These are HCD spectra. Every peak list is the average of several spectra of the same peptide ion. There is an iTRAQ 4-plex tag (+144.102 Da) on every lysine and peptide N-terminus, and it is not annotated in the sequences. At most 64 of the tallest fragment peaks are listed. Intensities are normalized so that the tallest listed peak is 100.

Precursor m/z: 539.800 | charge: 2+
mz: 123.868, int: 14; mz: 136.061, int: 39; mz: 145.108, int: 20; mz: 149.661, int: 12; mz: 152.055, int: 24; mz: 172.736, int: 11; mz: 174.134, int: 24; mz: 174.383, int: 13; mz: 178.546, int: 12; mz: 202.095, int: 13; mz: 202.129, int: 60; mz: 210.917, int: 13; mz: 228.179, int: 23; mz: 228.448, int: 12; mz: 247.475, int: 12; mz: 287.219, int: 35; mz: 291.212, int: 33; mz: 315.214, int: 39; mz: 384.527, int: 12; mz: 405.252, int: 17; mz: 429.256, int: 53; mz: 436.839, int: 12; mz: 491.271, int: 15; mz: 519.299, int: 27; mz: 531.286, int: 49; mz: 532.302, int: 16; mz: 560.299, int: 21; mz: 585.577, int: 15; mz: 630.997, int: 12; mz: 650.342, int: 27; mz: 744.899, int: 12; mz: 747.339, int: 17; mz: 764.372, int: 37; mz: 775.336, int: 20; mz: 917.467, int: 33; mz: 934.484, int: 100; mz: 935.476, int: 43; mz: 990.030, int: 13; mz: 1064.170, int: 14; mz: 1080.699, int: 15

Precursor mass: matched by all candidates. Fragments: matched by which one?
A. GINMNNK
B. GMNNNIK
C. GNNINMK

A = GINMNNK.

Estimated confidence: 0.99
Interpreted peaks: y_1+ (291.212); y_2+ (405.252); y_3+ (519.299); y_4+ (650.342); y_5+ (764.372); b_1+ (202.129); b_2+ (315.214); b_3+ (429.256); b_4+ (560.299); y_5-NH3+ (747.339); a_1+ (174.134); a_2+ (287.219); a_4+ (532.302); parent-NH3++ (531.286); intact tag (145.108)